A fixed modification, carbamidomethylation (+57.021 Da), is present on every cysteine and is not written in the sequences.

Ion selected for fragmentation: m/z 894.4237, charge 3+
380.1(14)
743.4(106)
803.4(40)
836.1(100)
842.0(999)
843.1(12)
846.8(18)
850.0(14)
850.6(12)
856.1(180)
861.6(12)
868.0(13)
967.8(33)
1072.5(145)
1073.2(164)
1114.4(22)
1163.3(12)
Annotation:
967.8	y18++
1072.5	y20++ +PI
842.0	y23+++ +PTT[+79.9663]
1114.4	y21-H3PO4++
743.4	y21-H3PO4+++
836.1	y23-H2O+++ or y23-NH3+++
Suggested sequence: SAPTT[+79.9663]PINQNAAAAFAAVSEEERQK
Certainty: 0.45
Other contenders: S[+79.9663]APTTPINQNAAAAFAAVSEEERQK (0.10); other (0.45)

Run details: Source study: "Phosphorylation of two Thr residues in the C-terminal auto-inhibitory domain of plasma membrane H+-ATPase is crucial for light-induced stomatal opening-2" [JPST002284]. The sample comes from Arabidopsis thaliana. Phosphoproteome analysis of Arabidopsis guard cell protoplasts from wild type and phot1-5 phot2-1 mutant, kept under red light with or without a blue light pulse. The aim is to find which H+-ATPase sites are phosphorylated in response to blue light in a phototropin-dependent way. The sample: material: guard cell protoplasts; extract: phosphopeptide enrichment (HAMMOC titania). Enzyme: trypsin. Note that the instrument was LTQ Orbitrap. The fragment scans are low resolution (about ±0.5 m/z).